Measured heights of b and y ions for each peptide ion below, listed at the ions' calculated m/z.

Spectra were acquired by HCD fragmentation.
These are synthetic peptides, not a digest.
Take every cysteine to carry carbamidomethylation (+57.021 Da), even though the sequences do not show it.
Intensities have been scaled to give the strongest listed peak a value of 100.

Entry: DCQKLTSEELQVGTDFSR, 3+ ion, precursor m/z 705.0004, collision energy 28
175.119, int 3 (y_1)
262.151, int 2 (y_2)
276.065, int 7 (b_2)
391.196, int 1 (y_7^2)
404.123, int 3 (b_3)
409.219, int 12 (y_3)
455.225, int 1 (y_8^2)
481.716, int 4 (b_8^2)
511.767, int 1 (y_9^2)
524.246, int 7 (y_4)
546.237, int 22 (b_9^2)
602.779, int 8 (b_10^2)
625.294, int 11 (y_5)
645.302, int 9 (b_5)
666.809, int 6 (b_11^2)
682.315, int 100 (y_6)
684.326, int 4 (y_12^2)
716.343, int 4 (b_12^2)
746.350, int 12 (b_6)
781.384, int 55 (y_7)
833.382, int 3 (b_7)
855.439, int 1 (y_15^2)
909.442, int 23 (y_8)
926.425, int 1 (b_16^2)
962.425, int 8 (b_8)
1022.527, int 4 (y_9)
1091.467, int 27 (b_9)
1151.569, int 1 (y_10)
1204.551, int 8 (b_10)
1332.610, int 4 (b_11)

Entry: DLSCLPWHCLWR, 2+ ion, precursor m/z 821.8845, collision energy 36
175.119, int 9 (y_1)
229.118, int 31 (b_2)
316.150, int 7 (b_3)
361.198, int 5 (y_2)
474.282, int 4 (y_3)
476.181, int 3 (b_4)
479.229, int 3 (y_6^2)
527.756, int 10 (y_7^2)
584.298, int 1 (y_8^2)
634.313, int 15 (y_4)
707.829, int 1 (y_10^2)
771.372, int 25 (y_5)
957.451, int 13 (y_6)
1009.456, int 1 (b_8)
1054.504, int 100 (y_7)
1167.588, int 10 (y_8)
1327.619, int 6 (y_9)
1414.651, int 6 (y_10)

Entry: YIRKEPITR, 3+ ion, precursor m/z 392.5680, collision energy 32
175.119, int 23 (y_1)
243.655, int 37 (y_4^2)
276.167, int 47 (y_2)
281.179, int 3 (b_4^2)
345.700, int 33 (b_5^2)
372.224, int 4 (y_6^2)
389.251, int 46 (y_3)
394.227, int 8 (b_6^2)
433.256, int 9 (b_3)
450.275, int 40 (y_7^2)
450.769, int 15 (b_7^2)
486.303, int 100 (y_4)
506.817, int 60 (y_8^2)
561.351, int 23 (b_4)
615.346, int 4 (y_5)
690.393, int 16 (b_5)
743.441, int 5 (y_6)
787.446, int 1 (b_6)

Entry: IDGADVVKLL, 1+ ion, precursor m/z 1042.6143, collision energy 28
229.118, int 1 (b_2)
245.186, int 2 (y_2)
286.140, int 3 (b_3)
357.177, int 3 (b_4)
373.281, int 36 (y_3)
472.204, int 19 (b_5)
472.349, int 20 (y_4)
571.272, int 50 (b_6)
571.418, int 6 (y_5)
670.341, int 39 (b_7)
686.445, int 3 (y_6)
757.482, int 1 (y_7)
798.436, int 27 (b_8)
814.503, int 16 (y_8)
911.520, int 100 (b_9)
929.530, int 4 (y_9)

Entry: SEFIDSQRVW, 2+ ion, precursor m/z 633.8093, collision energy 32
205.097, int 7 (y_1)
217.082, int 68 (b_2)
304.166, int 3 (y_2)
364.150, int 32 (b_3)
452.238, int 1 (y_7^2)
460.267, int 6 (y_3)
477.234, int 1 (b_4)
482.230, int 1 (b_8^2)
525.772, int 1 (y_8^2)
588.325, int 8 (y_4)
590.293, int 1 (y_9^2)
592.261, int 1 (b_5)
675.357, int 43 (y_5)
790.384, int 100 (y_6)
903.468, int 43 (y_7)
963.453, int 7 (b_8)
1050.537, int 28 (y_8)
1062.521, int 3 (b_9)
1179.579, int 1 (y_9)

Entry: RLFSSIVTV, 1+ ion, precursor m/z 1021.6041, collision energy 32
219.134, int 24 (y_2)
270.192, int 33 (b_2)
504.293, int 38 (b_4)
591.325, int 41 (b_5)
704.409, int 90 (b_6)
803.477, int 99 (b_7)
904.525, int 100 (b_8)

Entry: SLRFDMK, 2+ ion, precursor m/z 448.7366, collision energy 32
147.113, int 24 (y_1)
201.123, int 3 (b_2)
278.153, int 33 (y_2)
310.164, int 2 (b_5^2)
357.224, int 6 (b_3)
393.180, int 1 (y_3)
405.221, int 1 (y_6^2)
504.293, int 1 (b_4)
540.249, int 1 (y_4)
619.320, int 100 (b_5)
696.350, int 3 (y_5)
750.360, int 10 (b_6)
809.434, int 1 (y_6)

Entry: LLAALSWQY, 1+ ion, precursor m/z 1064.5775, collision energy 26
227.175, int 6 (b_2)
298.213, int 21 (b_3)
310.140, int 41 (y_2)
369.250, int 100 (b_4)
482.334, int 48 (b_5)
496.219, int 36 (y_3)
569.366, int 48 (b_6)
583.251, int 20 (y_4)
696.335, int 19 (y_5)
755.445, int 35 (b_7)
767.372, int 13 (y_6)
838.409, int 10 (y_7)
883.504, int 36 (b_8)
951.493, int 1 (y_8)